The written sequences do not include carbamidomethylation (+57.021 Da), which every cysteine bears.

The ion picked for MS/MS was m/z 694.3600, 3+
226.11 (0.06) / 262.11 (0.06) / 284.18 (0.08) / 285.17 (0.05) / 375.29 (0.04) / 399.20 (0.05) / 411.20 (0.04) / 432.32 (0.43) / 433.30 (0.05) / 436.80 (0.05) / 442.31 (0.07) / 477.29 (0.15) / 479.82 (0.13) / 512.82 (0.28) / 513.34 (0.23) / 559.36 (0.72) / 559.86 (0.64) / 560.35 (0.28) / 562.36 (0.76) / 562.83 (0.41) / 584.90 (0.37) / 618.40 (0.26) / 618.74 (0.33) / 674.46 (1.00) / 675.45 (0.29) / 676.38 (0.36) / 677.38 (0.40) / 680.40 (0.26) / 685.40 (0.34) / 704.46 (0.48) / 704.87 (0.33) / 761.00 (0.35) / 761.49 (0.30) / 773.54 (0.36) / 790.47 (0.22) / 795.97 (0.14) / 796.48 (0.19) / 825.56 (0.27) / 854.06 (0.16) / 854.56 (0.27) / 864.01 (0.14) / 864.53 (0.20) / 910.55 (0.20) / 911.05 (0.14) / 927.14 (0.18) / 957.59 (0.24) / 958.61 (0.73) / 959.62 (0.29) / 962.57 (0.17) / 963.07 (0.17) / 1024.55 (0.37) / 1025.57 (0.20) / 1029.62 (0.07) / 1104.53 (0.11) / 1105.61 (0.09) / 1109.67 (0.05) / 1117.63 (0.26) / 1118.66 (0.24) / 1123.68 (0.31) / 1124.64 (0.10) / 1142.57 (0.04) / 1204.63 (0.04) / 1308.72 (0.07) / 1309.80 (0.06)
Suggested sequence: [Carbamyl]-NAPNELRDAVGQVIEGLDK 0.70
Peak labels:
262.11: y2
375.29: y3
432.32: y4
433.30: y4 iso1
477.29: b8^2
479.82: y9^2
512.82: b9^2
562.36: b10^2
618.74: y17^3
674.46: y6
675.45: y6 iso1
704.46: b13^2
761.00: b14^2
773.54: y7
825.56: b15^2
854.06: b16^2
910.55: b17^2
927.14: y17^2
958.61: y9
959.62: y9 iso1
962.57: y18^2
1024.55: b9
1025.57: b9 iso1
1123.68: b10
1124.64: b10 iso1
1308.72: b12
1309.80: b12 iso1

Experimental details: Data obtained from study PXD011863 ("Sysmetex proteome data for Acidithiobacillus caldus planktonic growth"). Sample origin: Acidithiobacillus caldus. Experimental condition: material: planktonic cells. The peptides come from proteins digested with trypsin. The measurements were made on LTQ Orbitrap Elite. Fragment masses are of low resolution, good to about 0.5 m/z.